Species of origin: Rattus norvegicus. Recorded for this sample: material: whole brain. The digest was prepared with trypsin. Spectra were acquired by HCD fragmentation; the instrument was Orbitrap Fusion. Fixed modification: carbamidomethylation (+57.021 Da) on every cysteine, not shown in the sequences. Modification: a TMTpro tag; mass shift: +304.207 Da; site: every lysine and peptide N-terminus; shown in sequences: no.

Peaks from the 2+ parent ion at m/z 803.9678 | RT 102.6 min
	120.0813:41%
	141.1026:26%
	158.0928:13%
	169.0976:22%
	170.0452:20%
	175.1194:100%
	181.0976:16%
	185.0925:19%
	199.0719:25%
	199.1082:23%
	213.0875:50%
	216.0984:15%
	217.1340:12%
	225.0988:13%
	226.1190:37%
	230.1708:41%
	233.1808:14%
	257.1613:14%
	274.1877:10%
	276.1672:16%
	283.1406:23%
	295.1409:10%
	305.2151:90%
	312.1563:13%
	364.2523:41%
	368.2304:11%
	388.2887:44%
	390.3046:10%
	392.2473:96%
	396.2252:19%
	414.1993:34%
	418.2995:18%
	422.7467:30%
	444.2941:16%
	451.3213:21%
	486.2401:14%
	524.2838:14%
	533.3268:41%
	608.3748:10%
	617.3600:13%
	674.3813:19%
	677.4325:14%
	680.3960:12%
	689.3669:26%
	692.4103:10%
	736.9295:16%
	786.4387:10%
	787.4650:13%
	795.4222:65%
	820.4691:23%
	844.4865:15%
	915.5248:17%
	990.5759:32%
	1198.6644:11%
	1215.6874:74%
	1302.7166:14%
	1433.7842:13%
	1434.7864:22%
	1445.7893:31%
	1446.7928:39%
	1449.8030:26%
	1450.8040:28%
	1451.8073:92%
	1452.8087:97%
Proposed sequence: SPQGLGAFTAVVR
ID confidence: secure
Mods: only the fixed ones | Molecular formula: C66[13C]7H120N18[15N]2O20 | Error: +2.9 ppm | Precursor neutral mass: 1605.921 Da | Residues the ladder does not order: P2-Q3, F8-T9, A10-V11
Peaks accounted for:
ion	m/z
y1	175.12
b1	392.25
whole tag	305.22
y12	1215.69
imm F	120.08
a1	364.25
y10	990.58
internal PQG	283.14
y8	820.47
internal PQGL	396.23
b4	674.38
b7	915.52
y4	444.29
b6	844.49
y2-NH3	257.16
internal PQGLGA	524.28
b3	617.36
y1-NH3	158.09
b5	787.47
y12-NH3	1198.66
y6	692.41
y2	274.19